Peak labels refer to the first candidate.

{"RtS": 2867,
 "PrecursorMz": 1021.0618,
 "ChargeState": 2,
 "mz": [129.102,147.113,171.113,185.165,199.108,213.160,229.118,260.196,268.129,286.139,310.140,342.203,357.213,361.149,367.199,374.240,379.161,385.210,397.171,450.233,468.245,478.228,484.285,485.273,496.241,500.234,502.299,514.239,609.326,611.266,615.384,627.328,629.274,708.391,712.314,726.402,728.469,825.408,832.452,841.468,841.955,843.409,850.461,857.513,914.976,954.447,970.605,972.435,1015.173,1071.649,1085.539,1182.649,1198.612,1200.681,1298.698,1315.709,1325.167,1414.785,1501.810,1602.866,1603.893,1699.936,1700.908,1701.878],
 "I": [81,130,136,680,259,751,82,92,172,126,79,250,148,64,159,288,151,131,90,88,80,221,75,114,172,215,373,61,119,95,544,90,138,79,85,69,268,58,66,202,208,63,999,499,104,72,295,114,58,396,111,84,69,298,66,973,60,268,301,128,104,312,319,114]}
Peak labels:
y1 +K 147.11
y2 +I 260.20
y3 +N 374.24
y4 +Q 502.30
y5 +L 615.38
y6 +I 728.47
y7 +E 857.51
y8 +I 970.61
y9 +T 1071.65
y10 +E 1200.68
y11 +D 1315.71
y12 +V 1414.79
y13 +S 1501.81
y14 +T 1602.87
y15 +P 1699.94
y15^2 850.46
y16^2 +E 914.98
b2 +IV 213.16
b3 +E 342.20
b6 +PTS 627.33
b7 +V 726.40
y1-H2O 129.10
y3-NH3 357.21
y4-H2O 484.29
y4-NH3 485.27
y11-NH3 1298.70
y15-H2O^2 841.47
y15-NH3^2 841.96
b6-H2O 609.33
b7-H2O 708.39
a2 185.17
internal PT-CO 171.11
internal PT 199.11
internal VE 229.12
internal PTS-H2O 268.13
internal PTS 286.14
internal PTSV 385.21
internal PTSVD 500.23
internal PTSVDE 629.27
Candidates, best first: {"IVEPTSVDETIEILQNIK": "99%"}
Chemical formula: C90H153N21O32
Theoretical neutral mass: 2040.0991 Da
Error: +4.9 ppm
Explained intensity: 80%
Measured neutral mass: 2040.109 Da
Peptide ends: one end was not made by the enzyme
Stretches of unproven order: I1-V2

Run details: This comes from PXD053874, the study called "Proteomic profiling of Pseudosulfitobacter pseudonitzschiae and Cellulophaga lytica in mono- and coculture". Species in the dataset: Cellulophaga lytica and Pseudosulfitobacter pseudonitzschiae. Digestion: trypsin. Fragment spectra were generated by HCD and measured on Orbitrap Exploris 480.